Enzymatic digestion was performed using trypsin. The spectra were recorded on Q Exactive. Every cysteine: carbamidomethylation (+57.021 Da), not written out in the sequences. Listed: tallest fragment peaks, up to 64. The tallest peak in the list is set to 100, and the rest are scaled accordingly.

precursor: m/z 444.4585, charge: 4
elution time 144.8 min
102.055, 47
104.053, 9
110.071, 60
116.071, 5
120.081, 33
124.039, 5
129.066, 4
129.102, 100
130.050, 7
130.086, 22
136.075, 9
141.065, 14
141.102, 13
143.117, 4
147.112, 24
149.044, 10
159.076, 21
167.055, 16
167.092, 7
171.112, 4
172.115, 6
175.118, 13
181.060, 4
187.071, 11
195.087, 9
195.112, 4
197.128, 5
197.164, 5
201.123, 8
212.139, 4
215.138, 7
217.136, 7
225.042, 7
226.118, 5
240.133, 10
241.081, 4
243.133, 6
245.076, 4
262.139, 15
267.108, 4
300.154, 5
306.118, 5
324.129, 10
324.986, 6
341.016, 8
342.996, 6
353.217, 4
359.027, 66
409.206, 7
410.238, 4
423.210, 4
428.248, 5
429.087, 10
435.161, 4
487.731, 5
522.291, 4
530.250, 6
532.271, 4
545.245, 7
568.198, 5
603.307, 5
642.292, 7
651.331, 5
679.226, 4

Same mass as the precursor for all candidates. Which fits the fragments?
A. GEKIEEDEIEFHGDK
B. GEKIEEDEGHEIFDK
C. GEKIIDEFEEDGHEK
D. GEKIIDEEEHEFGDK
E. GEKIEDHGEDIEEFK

Result: B, GEKIEEDEGHEIFDK. A count of matched b and y ions gives 8 for A, 11 for B, 4 for C, 5 for D and 4 for E.

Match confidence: confident, 99%
Peak assignments: 102.055: E immonium, 110.071: H immonium, 120.081: F immonium, 129.102: y1-H2O+, 130.086: y1-NH3+, 147.112: y1+, 159.076: a2+, 187.071: b2+, 262.139: y2+, 306.118: EGH-H2O internal, 324.129: EGH internal, 409.206: y3+, 410.238: b4-H2O+, 423.210: y7++, 428.248: b4+, 487.731: y8++, 522.291: y4+, 530.250: y13+++, 545.245: y9++, 651.331: y5+